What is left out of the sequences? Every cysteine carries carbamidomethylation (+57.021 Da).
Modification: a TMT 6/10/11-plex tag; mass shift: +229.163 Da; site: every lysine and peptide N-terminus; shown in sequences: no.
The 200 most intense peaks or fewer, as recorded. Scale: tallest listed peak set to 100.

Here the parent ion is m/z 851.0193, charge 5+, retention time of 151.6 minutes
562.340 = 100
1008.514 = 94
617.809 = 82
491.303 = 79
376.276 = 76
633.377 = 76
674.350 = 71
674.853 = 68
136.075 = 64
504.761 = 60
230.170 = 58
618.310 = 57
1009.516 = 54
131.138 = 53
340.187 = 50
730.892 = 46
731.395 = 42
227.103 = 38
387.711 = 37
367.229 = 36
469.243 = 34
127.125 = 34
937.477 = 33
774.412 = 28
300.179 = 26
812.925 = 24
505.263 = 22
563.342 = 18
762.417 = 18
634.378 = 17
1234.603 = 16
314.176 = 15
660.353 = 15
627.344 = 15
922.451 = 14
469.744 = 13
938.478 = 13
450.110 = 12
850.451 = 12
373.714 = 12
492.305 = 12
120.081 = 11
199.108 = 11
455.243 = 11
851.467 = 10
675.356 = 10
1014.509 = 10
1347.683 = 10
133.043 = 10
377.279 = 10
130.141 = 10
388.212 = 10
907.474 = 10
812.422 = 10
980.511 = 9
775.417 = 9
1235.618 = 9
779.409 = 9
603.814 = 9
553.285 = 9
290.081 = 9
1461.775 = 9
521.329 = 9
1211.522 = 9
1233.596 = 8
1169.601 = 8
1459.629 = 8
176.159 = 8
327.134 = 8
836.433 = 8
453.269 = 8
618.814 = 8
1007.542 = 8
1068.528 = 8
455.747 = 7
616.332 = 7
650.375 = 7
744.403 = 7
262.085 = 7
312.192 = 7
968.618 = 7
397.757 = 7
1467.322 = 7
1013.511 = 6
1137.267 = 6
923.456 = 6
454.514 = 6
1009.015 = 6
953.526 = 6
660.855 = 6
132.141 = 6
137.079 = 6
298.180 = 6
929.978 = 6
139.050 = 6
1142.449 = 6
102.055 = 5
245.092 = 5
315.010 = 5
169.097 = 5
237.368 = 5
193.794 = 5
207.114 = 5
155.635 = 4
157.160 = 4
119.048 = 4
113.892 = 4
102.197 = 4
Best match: HPYFYAPELLYYAEEYKGVFTECCEAADK
ID confidence: 99%
Modifications: only the fixed ones
Calculated mass: 4250.0625 Da
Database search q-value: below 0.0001
Protein match: Albumin (ALB, P49064)
Position in protein: 170-198
Protein's organism: Felis catus
Fragment ions:
562.340: y3
1008.514: b6
617.809: b8 2+
491.303: y2
376.276: y1
633.377: y4
674.350: b9 2+
674.853: b9 2+ M+1
136.075: imm(Y)
504.761: b6 2+
230.170: cleaved tag
618.310: b8 2+ M+1
1009.516: b6 M+1
131.138: reporter ion
340.187: internal PEL
730.892: b10 2+
731.395: b10 2+ M+1
227.103: internal PE
387.711: b4 2+
367.229: b1
469.243: b5 2+
127.125: reporter ion
937.477: b5
774.412: b4
505.263: b6 2+ M+1
563.342: y3 M+1
762.417: y5
634.378: y4 M+1
1234.603: b8
314.176: b3 2+
627.344: b3
922.451: y6
469.744: b5 2+ M+1
938.478: b5 M+1
450.110: internal ECC
492.305: y2 M+1
120.081: imm(F)
199.108: internal PE-CO
675.356: b9 2+ M+2
1347.683: b9
133.043: imm(C(cam))
377.279: y1 M+1
130.141: reporter ion
388.212: b4 2+ M+1
812.422: b11 2+
980.511: b20 3+
775.417: b4 M+1
779.409: internal EEYK
553.285: b7 2+
290.081: internal EC
521.329: internal YK
1211.522: y8
1459.629: y10
327.134: internal YY
453.269: internal PELL
618.814: b8 2+ M+2
1068.528: y14 2+
616.332: internal PELLY
650.375: internal EYK
744.403: y5-H2O
262.085: internal EC-CO
923.456: y6 M+1
132.141: reporter ion M+1
137.079: imm(Y) M+1
102.055: imm(E)
169.097: internal AP

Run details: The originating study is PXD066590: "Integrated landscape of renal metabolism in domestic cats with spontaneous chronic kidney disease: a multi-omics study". Sample origin: Felis catus. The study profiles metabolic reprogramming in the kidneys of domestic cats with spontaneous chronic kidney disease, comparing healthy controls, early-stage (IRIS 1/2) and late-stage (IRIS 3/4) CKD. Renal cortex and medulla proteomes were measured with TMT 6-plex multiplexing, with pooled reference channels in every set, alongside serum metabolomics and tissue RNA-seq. Sample details: material: kidney medulla. enzyme=trypsin. MS/MS acquired on Orbitrap Fusion Lumos.